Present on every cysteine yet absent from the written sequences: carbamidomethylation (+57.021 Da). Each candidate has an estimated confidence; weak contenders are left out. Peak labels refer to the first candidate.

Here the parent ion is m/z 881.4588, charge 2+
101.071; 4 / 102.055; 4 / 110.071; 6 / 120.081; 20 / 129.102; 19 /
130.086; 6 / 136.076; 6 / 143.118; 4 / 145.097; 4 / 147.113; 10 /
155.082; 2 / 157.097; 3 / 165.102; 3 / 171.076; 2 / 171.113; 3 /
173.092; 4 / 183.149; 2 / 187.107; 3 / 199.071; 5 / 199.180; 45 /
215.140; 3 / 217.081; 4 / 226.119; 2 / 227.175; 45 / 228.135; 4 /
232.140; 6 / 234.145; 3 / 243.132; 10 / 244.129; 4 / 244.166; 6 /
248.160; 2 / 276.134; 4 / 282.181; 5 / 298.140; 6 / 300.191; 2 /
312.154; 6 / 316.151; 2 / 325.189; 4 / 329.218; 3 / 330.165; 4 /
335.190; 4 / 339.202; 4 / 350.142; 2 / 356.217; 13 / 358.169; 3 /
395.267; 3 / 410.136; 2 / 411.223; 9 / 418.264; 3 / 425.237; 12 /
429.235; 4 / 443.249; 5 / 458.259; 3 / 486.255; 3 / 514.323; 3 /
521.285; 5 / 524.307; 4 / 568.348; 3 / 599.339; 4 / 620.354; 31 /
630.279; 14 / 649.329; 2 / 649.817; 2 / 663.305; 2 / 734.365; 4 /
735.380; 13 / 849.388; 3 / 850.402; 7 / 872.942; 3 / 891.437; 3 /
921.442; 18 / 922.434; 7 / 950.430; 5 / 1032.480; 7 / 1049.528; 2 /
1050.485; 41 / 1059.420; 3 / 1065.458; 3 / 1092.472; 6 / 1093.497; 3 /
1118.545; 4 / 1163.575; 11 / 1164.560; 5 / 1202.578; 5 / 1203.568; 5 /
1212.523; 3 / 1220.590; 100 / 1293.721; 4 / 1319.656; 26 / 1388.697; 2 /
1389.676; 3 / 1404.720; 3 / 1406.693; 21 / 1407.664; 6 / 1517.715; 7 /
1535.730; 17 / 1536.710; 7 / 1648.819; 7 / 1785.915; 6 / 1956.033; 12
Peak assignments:
147.113  y1 +K
234.145  y2 +S
521.285  y4 +RM
620.354  y5 +V
735.380  y6 +D
850.402  y7 +D
921.442  y8 +A
1050.485  y9 +E
1163.575  y10 +I
1220.590  y11 +G
1319.656  y12 +V
1406.693  y13 +S
1535.730  y14 +E
1648.819  y15 +L
227.175  b2 +IL
356.217  b3 +E
443.249  b4 +S
599.339  b6 +VG
129.102  y1-H2O
130.086  y1-NH3
1032.480  y9-H2O
1202.578  y11-H2O
1203.568  y11-NH3
1389.676  y13-NH3
1517.715  y14-H2O
425.237  b4-H2O
524.307  b5-H2O
199.180  a2
872.942  precursor-NH3²⁺
143.118  internal GI-CO
157.097  internal VG
171.113  internal GI
187.107  internal SV
199.071  internal ES-H2O
215.140  internal LE-CO
217.081  internal ES
226.119  internal SVG-H2O
243.132  internal LE
244.129  internal SVG
298.140  internal ESV-H2O
312.154  internal LES-H2O
316.151  internal ESV
330.165  internal LES
429.235  internal LESV
102.055  Imm-E
Shortlist:
- ILESVGIEADDVRMSK | 99%
Molecular formula: C74H128N20O27S; Mass error: +2.9 ppm; Explained intensity: 70%; Bond coverage: 14 of 15; Measured neutral mass: 1760.903 Da

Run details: The sample under study is from Danio rerio. Conditions of this sample: material: larval heads. Digested with trypsin. Instrument of acquisition: Q Exactive. Fragment peaks have been charge-reduced to 1+ wherever their charge could be determined.